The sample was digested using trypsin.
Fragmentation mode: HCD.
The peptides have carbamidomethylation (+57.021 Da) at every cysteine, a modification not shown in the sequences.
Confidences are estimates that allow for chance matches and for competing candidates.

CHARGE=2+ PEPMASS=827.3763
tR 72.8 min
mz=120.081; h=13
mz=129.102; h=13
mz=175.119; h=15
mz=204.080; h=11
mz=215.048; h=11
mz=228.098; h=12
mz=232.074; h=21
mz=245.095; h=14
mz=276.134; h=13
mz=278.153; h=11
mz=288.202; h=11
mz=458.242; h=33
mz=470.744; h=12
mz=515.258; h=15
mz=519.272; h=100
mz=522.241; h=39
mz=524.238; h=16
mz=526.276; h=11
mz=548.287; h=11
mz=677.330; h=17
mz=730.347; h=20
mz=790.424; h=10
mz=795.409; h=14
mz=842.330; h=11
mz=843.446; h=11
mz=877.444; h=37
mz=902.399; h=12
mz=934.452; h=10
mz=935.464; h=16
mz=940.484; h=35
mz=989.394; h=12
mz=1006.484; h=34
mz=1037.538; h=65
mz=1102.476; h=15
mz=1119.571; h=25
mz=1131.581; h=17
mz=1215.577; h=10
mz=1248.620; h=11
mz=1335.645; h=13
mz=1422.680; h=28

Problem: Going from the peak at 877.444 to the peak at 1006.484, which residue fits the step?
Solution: Difference 129.040, in line with glutamate (E) (residue mass 129.043).

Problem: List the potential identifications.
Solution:
* ACSSELESLEMELR, confident

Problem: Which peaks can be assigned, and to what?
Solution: 175.119: y1, 204.080: a2, 232.074: b2, 288.202: y2, 548.287: y4, 677.330: y5, 790.424: y6, 877.444: y7, 1006.484: y8, 1119.571: y9, 1248.620: y10, 1335.645: y11, 1422.680: y12
Probable second peptide in the scan: FAGLHFFNPVPM[+15.9949]MK (2+), giving 276.134: b3, 278.153: y2, 522.241: y4, 526.276: b5, 934.452: b8